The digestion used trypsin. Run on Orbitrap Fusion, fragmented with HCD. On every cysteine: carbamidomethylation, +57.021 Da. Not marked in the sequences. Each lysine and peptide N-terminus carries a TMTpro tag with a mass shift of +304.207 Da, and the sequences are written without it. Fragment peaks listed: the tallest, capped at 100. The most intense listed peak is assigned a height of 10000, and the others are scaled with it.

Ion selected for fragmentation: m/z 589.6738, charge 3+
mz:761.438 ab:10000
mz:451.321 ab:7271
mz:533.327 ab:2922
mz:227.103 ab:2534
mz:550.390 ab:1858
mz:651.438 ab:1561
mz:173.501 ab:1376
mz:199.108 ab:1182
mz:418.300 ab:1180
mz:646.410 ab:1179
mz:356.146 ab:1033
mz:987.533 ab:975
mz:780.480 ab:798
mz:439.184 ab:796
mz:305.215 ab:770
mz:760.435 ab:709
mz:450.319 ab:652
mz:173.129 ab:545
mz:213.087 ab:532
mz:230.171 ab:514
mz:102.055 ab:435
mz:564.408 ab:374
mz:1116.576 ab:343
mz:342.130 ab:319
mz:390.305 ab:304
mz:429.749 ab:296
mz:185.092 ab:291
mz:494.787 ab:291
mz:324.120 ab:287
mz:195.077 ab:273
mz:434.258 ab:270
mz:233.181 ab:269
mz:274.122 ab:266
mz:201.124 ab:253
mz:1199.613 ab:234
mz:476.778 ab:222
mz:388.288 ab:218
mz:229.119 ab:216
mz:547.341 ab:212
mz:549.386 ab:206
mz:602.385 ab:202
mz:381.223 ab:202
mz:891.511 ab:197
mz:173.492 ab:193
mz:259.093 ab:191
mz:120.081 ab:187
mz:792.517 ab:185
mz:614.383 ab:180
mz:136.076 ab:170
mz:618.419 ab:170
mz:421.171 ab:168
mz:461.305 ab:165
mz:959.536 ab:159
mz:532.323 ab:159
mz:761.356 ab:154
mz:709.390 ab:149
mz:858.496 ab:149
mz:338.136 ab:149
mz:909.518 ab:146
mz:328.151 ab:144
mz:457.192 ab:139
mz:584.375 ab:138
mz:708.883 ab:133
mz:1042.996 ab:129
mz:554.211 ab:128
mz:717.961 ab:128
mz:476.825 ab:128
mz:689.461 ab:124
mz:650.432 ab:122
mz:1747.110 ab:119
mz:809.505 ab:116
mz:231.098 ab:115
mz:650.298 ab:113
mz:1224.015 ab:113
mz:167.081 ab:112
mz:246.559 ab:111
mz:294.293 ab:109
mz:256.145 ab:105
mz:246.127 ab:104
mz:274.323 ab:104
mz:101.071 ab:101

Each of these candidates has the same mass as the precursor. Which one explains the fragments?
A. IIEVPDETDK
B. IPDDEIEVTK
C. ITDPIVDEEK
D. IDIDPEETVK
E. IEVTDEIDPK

Choice D, IDIDPEETVK. Series b and y, matched ions: 2 for A, 6 for B, 2 for C, 12 for D and 4 for E.

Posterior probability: 0.99
Identified fragments: 102.055 -> imm(E) | 173.129 -> int(TV-CO) | 185.092 -> int(DP-CO) | 199.108 -> int(PE-CO) | 201.124 -> int(TV) | 213.087 -> int(DP) | 227.103 -> int(PE) | 229.119 -> int(DI) | 231.098 -> int(ET) | 259.093 -> int(EE) | 305.215 -> tag ion | 324.120 -> int(DPE-H2O) | 338.136 -> int(PEE-H2O) | 342.130 -> int(DPE) | 356.146 -> int(PEE) | 390.305 -> a1 | 418.300 -> b1 | 451.321 -> y1 | 457.192 -> int(PEET) | 494.787 -> y6-H2O²⁺ | 533.327 -> b2 | 550.390 -> y2 | 618.419 -> a3 | 646.410 -> b3 | 651.438 -> y3 | 761.438 -> b4 | 780.480 -> y4 | 858.496 -> b5 | 891.511 -> y5-H2O | 909.518 -> y5 | 959.536 -> a6 | 987.533 -> b6 | 1116.576 -> b7 | 1199.613 -> b8-H2O